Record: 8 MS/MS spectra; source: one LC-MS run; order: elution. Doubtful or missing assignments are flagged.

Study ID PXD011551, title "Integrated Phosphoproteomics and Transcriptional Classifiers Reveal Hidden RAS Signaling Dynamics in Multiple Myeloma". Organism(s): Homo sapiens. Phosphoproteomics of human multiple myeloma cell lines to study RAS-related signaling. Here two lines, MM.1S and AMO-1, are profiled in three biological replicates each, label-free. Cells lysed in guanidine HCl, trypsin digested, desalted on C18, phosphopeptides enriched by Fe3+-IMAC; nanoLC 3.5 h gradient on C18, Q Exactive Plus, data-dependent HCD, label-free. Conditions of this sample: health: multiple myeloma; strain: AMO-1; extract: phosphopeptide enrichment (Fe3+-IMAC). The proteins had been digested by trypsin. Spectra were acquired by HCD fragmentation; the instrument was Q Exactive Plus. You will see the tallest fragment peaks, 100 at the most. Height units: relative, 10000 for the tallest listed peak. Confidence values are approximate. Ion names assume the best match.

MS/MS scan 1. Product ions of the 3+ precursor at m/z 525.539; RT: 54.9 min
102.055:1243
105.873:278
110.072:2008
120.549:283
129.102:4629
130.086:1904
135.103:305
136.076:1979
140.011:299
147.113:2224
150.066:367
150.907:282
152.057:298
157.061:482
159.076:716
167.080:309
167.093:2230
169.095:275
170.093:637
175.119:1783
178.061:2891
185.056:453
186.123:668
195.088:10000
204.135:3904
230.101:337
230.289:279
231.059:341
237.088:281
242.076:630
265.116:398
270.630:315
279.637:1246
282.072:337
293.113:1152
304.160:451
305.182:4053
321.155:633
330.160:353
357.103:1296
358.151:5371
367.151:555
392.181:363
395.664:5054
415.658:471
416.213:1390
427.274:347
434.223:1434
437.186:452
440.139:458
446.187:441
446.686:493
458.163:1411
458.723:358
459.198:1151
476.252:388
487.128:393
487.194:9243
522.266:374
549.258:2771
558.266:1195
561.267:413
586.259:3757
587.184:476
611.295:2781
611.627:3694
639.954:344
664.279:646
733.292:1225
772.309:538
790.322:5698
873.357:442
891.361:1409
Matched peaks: [(102.055, "imm E"), (110.072, "imm H"), (129.102, "y1-H2O"), (130.086, "y1-NH3"), (136.076, "imm Y"), (147.113, "y1"), (159.076, "internal TG"), (167.093, "a2"), (186.123, "y2-H2O"), (195.088, "b2"), (204.135, "y2"), (231.059, "internal DD"), (265.116, "internal YE-CO"), (293.113, "internal YE"), (305.182, "y3"), (330.160, "a3"), (358.151, "b3"), (367.151, "y7-H3PO4++"), (392.181, "internal YEV"), (395.664, "y8-H3PO4++"), (416.213, "y4-H2O"), (434.223, "y4"), (446.187, "y9-H3PO4++"), (446.686, "y9-H3PO4++ isotope"), (459.198, "a4"), (487.194, "b4"), (549.258, "y5"), (558.266, "a5"), (586.259, "b5"), (664.279, "y6"), (733.292, "y7-H3PO4"), (790.322, "y8-H3PO4"), (891.361, "y9-H3PO4")]
Call: GHYEVTGS[Phospho]DDETGK (very high, 99%)
Mods: phosphorylation on S8
Calculated mass: 1573.5934 Da
Share of listed intensity explained: 74%
Bonds covered: 10 of 13

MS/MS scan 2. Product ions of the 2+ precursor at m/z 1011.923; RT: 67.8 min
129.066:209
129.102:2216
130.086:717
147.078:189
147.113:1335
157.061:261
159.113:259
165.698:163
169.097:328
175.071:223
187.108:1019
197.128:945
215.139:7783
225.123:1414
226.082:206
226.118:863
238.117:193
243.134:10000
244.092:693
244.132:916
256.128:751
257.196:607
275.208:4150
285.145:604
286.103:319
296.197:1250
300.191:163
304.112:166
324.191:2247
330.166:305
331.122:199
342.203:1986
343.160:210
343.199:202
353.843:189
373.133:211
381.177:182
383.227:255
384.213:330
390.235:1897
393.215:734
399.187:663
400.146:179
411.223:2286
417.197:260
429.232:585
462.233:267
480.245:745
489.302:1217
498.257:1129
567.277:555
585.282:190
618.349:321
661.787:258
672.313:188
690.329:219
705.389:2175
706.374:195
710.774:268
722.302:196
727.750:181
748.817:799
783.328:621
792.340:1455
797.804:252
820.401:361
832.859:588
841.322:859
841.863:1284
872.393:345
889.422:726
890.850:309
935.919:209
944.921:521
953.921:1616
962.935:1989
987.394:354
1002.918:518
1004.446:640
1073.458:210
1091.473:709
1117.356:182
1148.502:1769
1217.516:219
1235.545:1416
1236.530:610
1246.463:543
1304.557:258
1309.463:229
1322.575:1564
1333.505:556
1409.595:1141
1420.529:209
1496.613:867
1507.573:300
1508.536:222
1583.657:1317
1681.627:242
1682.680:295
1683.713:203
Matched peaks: [(129.102, "y1-H2O"), (130.086, "y1-NH3"), (147.078, "internal SS-CO"), (147.113, "y1"), (157.061, "internal SS-H2O"), (159.113, "internal VS-CO"), (169.097, "internal VS-H2O"), (175.071, "internal SS"), (187.108, "internal VS"), (215.139, "a2"), (225.123, "b2-H2O"), (243.134, "b2"), (257.196, "y2-H2O"), (275.208, "y2"), (300.191, "internal LVS"), (324.191, "b3-H2O"), (342.203, "b3"), (343.199, "internal VDK"), (390.235, "y3"), (411.223, "b4-H2O"), (429.232, "b4"), (489.302, "y4"), (498.257, "b5-H2O"), (585.282, "b6-H2O"), (618.349, "y5"), (661.787, "y13-H3PO4++"), (672.313, "b7-H2O"), (690.329, "b7"), (705.389, "y6"), (710.774, "y13++"), (748.817, "y15-H3PO4++"), (792.340, "y16-H3PO4++"), (797.804, "y15++"), (820.401, "y7"), (841.322, "y16++"), (841.863, "y17-H3PO4++"), (889.422, "y8-H3PO4"), (890.850, "y17++"), (962.935, "p-H3PO4++"), (987.394, "y8"), (1002.918, "p-H2O++"), (1004.446, "y9-H3PO4"), (1091.473, "y10-H3PO4"), (1148.502, "y11-H3PO4"), (1235.545, "y12-H3PO4"), (1246.463, "y11"), (1322.575, "y13-H3PO4"), (1333.505, "y12"), (1409.595, "y14-H3PO4"), (1420.529, "y13"), (1496.613, "y15-H3PO4"), (1507.573, "y14"), (1583.657, "y16-H3PO4"), (1681.627, "y16")]
Call: ELVSSSSSGSDS[Phospho]DSEVDKK (high, 95%)
Mods: phosphorylation on S12
Calculated mass: 2021.8314 Da
Share of listed intensity explained: 77%
Bonds covered: 15 of 18

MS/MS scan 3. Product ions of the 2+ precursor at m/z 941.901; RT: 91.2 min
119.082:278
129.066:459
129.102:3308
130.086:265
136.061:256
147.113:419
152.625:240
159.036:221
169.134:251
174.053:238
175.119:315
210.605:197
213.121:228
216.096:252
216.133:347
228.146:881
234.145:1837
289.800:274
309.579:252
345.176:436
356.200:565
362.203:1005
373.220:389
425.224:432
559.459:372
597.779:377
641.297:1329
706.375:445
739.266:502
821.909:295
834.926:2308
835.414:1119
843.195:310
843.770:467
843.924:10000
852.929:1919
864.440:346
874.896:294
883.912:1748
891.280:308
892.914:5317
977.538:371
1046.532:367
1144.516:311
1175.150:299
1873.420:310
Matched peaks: [(129.102, "y1-H2O"), (130.086, "y1-NH3"), (147.113, "y1"), (216.133, "y2-H2O"), (228.146, "b2"), (234.145, "y2"), (345.176, "y3-NH3"), (356.200, "b3"), (362.203, "y3"), (425.224, "b4-H3PO4"), (641.297, "b6-H3PO4"), (706.375, "y7"), (739.266, "b6"), (864.440, "y9"), (892.914, "p-H3PO4++"), (977.538, "y10"), (1046.532, "y11-H3PO4"), (1144.516, "y11")]
Call: RAQS[Phospho]TDS[Phospho]LGTSGSLQSK (high, 90%); or RAQST[Phospho]DS[Phospho]LGTSGSLQSK (very low, 5%)
The fragments leave the site open.
Mods: phosphorylation on S4 and phosphorylation on S7
Calculated mass: 1881.7871 Da
Share of listed intensity explained: 44%
Bonds covered: 9 of 16

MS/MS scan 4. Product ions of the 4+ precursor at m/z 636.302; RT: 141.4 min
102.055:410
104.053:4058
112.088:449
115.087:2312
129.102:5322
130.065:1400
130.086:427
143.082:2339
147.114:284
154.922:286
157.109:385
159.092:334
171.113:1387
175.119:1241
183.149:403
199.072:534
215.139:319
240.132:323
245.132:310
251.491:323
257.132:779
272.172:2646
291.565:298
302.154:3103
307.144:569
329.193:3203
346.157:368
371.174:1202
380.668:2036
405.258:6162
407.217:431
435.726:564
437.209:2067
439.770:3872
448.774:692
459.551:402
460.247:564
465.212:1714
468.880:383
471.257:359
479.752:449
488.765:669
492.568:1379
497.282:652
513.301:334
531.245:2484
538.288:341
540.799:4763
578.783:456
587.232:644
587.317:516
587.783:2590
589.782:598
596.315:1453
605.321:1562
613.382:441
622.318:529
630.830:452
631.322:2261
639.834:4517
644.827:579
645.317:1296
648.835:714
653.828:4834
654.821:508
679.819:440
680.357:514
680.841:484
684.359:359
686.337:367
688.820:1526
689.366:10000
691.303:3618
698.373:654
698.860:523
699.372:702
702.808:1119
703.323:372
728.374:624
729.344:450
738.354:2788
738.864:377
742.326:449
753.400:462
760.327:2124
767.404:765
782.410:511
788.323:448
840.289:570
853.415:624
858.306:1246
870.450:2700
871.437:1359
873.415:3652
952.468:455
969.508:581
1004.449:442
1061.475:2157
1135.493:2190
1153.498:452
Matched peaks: [(102.055, "imm E"), (112.088, "imm R-NH3"), (115.087, "a2"), (143.082, "b2"), (157.109, "y1-H2O"), (159.092, "imm W"), (175.119, "y1"), (329.193, "y3"), (405.258, "y7++"), (407.217, "b7++"), (435.726, "b8++"), (439.770, "y8-H3PO4++"), (479.752, "y8-H2O++"), (488.765, "y8++"), (497.282, "y9-H3PO4++"), (513.301, "b5"), (540.799, "y10-H3PO4++"), (589.782, "y10++"), (605.321, "y11-H3PO4++"), (613.382, "y5"), (688.820, "y12-H3PO4++"), (699.372, "b6"), (738.354, "y13-H3PO4++"), (853.415, "b8-NH3"), (870.450, "b8"), (873.415, "y16-H3PO4++"), (969.508, "b9"), (1135.493, "y19-NH3++")]
Call: AALKEWNGVVS[Phospho]ESDS[Phospho]PVKRPGR (very high, 98%)
Mods: phosphorylation on S11 and phosphorylation on S15
Calculated mass: 2541.1778 Da
Share of listed intensity explained: 34%
Bonds covered: 12 of 21

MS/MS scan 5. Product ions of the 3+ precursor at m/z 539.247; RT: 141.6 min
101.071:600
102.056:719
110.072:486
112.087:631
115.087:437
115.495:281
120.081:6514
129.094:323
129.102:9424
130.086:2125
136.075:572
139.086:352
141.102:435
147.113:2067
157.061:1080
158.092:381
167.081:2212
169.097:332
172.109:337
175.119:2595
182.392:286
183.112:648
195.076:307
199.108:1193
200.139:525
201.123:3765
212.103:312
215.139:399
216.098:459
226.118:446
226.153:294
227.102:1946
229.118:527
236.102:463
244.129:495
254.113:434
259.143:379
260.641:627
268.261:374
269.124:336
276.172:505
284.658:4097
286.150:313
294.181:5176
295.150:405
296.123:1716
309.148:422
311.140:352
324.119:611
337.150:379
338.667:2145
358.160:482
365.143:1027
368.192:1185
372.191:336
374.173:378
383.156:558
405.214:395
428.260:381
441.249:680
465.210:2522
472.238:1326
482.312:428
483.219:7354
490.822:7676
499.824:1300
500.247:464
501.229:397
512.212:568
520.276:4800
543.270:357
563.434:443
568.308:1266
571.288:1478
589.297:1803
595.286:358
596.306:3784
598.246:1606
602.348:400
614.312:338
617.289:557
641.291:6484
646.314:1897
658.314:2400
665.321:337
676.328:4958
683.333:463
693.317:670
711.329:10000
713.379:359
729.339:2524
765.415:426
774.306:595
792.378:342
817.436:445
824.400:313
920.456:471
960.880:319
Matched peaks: [(102.056, "a1"), (120.081, "imm F"), (129.102, "y1-H2O"), (130.086, "y1-NH3"), (147.113, "y1"), (183.112, "internal IS-H2O"), (199.108, "internal PE-CO"), (200.139, "internal AK"), (201.123, "internal IS"), (227.102, "internal PE"), (229.118, "internal DI"), (244.129, "internal KD"), (260.641, "y4++"), (276.172, "y2-H2O"), (294.181, "y2"), (295.150, "y5-H3PO4++"), (338.667, "y6-H3PO4++"), (368.192, "b4-H2O"), (374.173, "internal PEF"), (405.214, "y3-H2O"), (472.238, "internal KDID"), (483.219, "b5-H2O"), (501.229, "b5"), (520.276, "y4"), (589.297, "y5-H3PO4"), (596.306, "b6-H2O"), (614.312, "b6"), (676.328, "y6-H3PO4"), (711.329, "b7-H2O"), (729.339, "b7"), (774.306, "y6")]
Call: EGAKDIDISS[Phospho]PEFK (high, 95%)
Mods: phosphorylation on S10
Calculated mass: 1614.7178 Da
Share of listed intensity explained: 56%
Bonds covered: 7 of 13

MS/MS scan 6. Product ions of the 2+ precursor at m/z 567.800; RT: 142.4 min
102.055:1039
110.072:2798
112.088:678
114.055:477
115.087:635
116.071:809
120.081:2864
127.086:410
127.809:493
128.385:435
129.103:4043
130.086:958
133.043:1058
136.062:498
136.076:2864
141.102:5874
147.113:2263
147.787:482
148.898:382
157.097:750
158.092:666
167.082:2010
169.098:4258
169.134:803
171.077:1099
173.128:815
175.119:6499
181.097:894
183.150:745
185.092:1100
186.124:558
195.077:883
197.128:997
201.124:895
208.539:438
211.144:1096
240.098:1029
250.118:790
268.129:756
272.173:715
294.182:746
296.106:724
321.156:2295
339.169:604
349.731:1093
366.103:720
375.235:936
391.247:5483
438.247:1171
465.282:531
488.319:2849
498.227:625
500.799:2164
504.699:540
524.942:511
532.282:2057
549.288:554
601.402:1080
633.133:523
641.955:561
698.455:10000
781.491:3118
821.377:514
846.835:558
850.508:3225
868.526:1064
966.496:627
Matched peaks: [(112.088, "imm R-NH3"), (141.102, "a2"), (157.097, "internal PS-CO"), (158.092, "y1-NH3"), (167.082, "internal PS-H2O"), (169.098, "b2"), (173.128, "internal TV-CO"), (175.119, "y1"), (183.150, "internal PL-CO"), (185.092, "internal PS"), (201.124, "internal TV"), (211.144, "internal PL"), (339.169, "b4-H3PO4"), (349.731, "y6++"), (366.103, "internal PST[Phospho]"), (375.235, "y3"), (391.247, "y7-H3PO4++"), (488.319, "y4"), (532.282, "y9++"), (601.402, "y5"), (698.455, "y6"), (781.491, "y7-H3PO4"), (868.526, "y8-H3PO4"), (966.496, "y8")]
Call: APST[Phospho]PLLTVR (very high, 98%)
Mods: phosphorylation on T4
Calculated mass: 1133.5846 Da
Share of listed intensity explained: 54%
Bonds covered: 7 of 9

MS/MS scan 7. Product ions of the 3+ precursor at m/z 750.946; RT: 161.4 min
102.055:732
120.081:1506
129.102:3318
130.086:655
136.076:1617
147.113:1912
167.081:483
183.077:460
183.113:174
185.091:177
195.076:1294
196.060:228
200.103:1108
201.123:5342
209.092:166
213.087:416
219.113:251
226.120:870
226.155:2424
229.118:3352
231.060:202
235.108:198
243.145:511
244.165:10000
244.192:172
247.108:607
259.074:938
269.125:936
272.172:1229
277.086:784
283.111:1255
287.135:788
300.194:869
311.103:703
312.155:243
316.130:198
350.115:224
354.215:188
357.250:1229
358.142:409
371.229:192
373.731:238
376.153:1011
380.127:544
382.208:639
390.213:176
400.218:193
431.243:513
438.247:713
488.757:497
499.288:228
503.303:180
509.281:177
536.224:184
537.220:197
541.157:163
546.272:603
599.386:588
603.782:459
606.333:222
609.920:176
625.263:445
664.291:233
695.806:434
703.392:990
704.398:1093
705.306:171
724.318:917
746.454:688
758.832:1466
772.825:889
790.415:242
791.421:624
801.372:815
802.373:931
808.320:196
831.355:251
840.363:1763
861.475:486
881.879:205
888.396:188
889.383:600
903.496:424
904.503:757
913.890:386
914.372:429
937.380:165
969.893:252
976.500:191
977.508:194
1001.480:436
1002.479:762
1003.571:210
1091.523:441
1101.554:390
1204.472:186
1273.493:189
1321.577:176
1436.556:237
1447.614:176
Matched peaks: [(102.055, "imm E"), (120.081, "imm F"), (129.102, "y1-H2O"), (130.086, "y1-NH3"), (136.076, "imm Y"), (147.113, "y1"), (201.123, "a2"), (226.155, "y2-H2O"), (229.118, "b2"), (231.060, "internal DD"), (243.145, "internal NK"), (244.165, "y2"), (259.074, "internal EM[Oxidation]-H2O"), (277.086, "internal EM[Oxidation]"), (283.111, "internal M[Oxidation]Y-CO"), (300.194, "y5++"), (311.103, "internal M[Oxidation]Y"), (312.155, "b3-CH4SO"), (357.250, "y3"), (358.142, "b3-H2O"), (373.731, "y6++"), (376.153, "b3"), (390.213, "internal FNK"), (431.243, "y7++"), (488.757, "y8++"), (546.272, "y9++"), (599.386, "y5"), (603.782, "y10++"), (695.806, "y12-H3PO4++"), (724.318, "y13-H3PO4++"), (746.454, "y6"), (861.475, "y7"), (976.500, "y8"), (977.508, "y8 isotope"), (1091.523, "y9"), (1321.577, "y11"), (1447.614, "y13-H3PO4")]
Call: VEM[Oxidation]YS[Phospho]GS[Phospho]DDDDDFNKLPK (low, 60%); or VEM[Oxidation]Y[Phospho]SGS[Phospho]DDDDDFNKLPK (very low, 35%)
The fragments leave the site open.

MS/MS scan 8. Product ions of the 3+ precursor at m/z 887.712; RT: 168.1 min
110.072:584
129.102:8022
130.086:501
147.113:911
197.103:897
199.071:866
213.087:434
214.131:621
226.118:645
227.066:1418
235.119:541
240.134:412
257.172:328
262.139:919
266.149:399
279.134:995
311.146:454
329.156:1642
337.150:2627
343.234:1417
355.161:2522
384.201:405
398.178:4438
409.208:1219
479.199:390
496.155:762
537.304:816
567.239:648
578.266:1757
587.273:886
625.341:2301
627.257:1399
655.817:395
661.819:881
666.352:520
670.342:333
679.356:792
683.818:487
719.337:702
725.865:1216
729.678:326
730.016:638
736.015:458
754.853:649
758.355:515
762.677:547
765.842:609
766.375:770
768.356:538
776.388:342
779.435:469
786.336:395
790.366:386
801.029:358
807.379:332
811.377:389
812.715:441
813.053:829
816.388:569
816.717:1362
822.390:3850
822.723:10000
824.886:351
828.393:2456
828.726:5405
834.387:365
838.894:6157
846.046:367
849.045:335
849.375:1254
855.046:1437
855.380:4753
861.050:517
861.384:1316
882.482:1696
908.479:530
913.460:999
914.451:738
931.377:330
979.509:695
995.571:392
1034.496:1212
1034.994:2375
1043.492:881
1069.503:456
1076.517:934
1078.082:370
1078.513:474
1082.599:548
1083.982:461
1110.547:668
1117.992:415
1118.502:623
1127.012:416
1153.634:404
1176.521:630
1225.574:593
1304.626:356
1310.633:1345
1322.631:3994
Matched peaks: [(110.072, "imm H"), (197.103, "b2-NH3"), (214.131, "b2"), (279.134, "y2"), (311.146, "b3-H2O"), (329.156, "b3"), (398.178, "b4-H3PO4"), (496.155, "b4"), (627.257, "b11-H3PO4++"), (655.817, "y10++"), (679.356, "y5"), (855.046, "p-H3PO4+++"), (913.460, "y7"), (1034.496, "y17-H3PO4++"), (1034.994, "y17-H3PO4++ isotope"), (1076.517, "y8"), (1117.992, "y18-H3PO4++"), (1118.502, "y18-H3PO4++ isotope"), (1310.633, "y10")]
Call: GRDS[Phospho]PYQSRGS[Phospho]PHYFSPFRPY (moderate, 80%); or GRDS[Phospho]PYQS[Phospho]RGSPHYFSPFRPY (very low, 10%)
The fragments leave the site open.